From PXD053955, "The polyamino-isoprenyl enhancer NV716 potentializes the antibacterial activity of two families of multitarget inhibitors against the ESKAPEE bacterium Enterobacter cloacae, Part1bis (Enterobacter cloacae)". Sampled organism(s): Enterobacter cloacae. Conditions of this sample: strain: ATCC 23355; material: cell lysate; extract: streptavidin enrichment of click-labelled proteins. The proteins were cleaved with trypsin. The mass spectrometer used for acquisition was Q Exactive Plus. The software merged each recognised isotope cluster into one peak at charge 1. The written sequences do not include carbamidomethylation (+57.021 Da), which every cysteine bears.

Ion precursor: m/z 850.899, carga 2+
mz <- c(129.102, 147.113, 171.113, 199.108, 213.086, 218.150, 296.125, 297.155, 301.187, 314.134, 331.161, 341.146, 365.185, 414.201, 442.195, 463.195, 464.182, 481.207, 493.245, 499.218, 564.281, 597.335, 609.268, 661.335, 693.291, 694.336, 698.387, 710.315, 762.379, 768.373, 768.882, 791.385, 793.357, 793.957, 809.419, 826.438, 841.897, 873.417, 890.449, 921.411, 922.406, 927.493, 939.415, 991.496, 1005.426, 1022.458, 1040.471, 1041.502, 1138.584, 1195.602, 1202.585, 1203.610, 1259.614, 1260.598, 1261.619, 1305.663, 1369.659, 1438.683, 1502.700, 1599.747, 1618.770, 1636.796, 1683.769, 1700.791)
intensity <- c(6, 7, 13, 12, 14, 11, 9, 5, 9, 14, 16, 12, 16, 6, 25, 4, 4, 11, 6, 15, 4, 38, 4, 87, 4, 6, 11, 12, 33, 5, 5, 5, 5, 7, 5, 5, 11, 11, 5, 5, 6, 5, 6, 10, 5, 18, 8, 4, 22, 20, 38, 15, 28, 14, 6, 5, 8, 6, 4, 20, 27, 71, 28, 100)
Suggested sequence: TPDQGPNTQTPAQM[Oxidation]AK
Estimated confidence: 0.99
Mods: oxidation on M14 | Calculated mass: 1699.7835 Da | Bonds covered: 14 of 15 | Neutral mass: 1699.783 Da | Order taken from the database: P6-N7
Assigned peaks:
y1 +K 147.11
y2 +A 218.15
y3 +M[Oxidation] 365.19
y4 +Q 493.25
y5 +A 564.28
y6 +P 661.34
y7 +T 762.38
y8 +Q 890.45
y9 +T 991.50
y11 +PN 1202.59
y12 +G 1259.61
y13++ +Q 694.34
y14 +D 1502.70
y15 +P 1599.75
b2 +TP 199.11
b3 +D 314.13
b4 +Q 442.20
b5 +G 499.22
b7 +PN 710.32
b9 +TQ 939.42
b10 +T 1040.47
y1-H2O 129.10
y3-CH4SO 301.19
y6-CH4SO 597.34
y7-CH4SO 698.39
y8-CH4SO 826.44
y8-NH3 873.42
y9-CH4SO 927.49
y11-CH4SO 1138.58
y12-CH4SO 1195.60
y13-H2O 1369.66
b3-H2O 296.13
b5-H2O 481.21
b7-NH3 693.29
b8-H2O 793.36
b9-H2O 921.41
b10-H2O 1022.46
a2 171.11
a4 414.20
precursor-H2O++ 841.90
precursor 1700.79
PD internal 213.09
PAQ internal 297.16
TQT internal 331.16
PDQ internal 341.15
PDQGPN internal 609.27